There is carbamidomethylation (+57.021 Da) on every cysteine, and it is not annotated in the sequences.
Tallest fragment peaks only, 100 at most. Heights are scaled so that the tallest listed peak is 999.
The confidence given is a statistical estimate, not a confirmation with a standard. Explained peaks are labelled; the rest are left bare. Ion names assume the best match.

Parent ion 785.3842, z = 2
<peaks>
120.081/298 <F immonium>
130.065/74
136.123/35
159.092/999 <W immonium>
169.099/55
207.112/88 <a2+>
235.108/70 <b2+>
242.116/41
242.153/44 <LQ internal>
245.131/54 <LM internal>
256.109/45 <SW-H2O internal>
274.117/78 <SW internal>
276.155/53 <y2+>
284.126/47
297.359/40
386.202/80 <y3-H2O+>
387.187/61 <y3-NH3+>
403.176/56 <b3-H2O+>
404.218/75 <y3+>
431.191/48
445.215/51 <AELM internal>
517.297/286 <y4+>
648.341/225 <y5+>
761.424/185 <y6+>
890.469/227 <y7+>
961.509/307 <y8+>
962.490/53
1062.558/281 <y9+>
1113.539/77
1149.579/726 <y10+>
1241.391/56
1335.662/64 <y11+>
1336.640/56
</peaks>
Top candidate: FSWSTAELMLQEK
Est. probability: 99%
Other possibilities: none
Mods: none; Elemental formula: C71H108N16O22S; Calculated mass: 1568.7545 Da; Precursor mass error: -0.4 ppm; Cleavages seen: 10 of 12

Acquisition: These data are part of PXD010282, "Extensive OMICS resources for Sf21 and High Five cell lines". Species listed for the study: Spodoptera frugiperda and Trichoplusia ni. Recorded for this sample: strain: High Five; material: cells; extract: tryptic peptides, high pH reversed-phase prefractionated; method: MaxQuant Andromeda peak list, HCD FTMS. The sample was digested using trypsin. Fragments with a clear isotope pattern were recalculated as singly charged ions.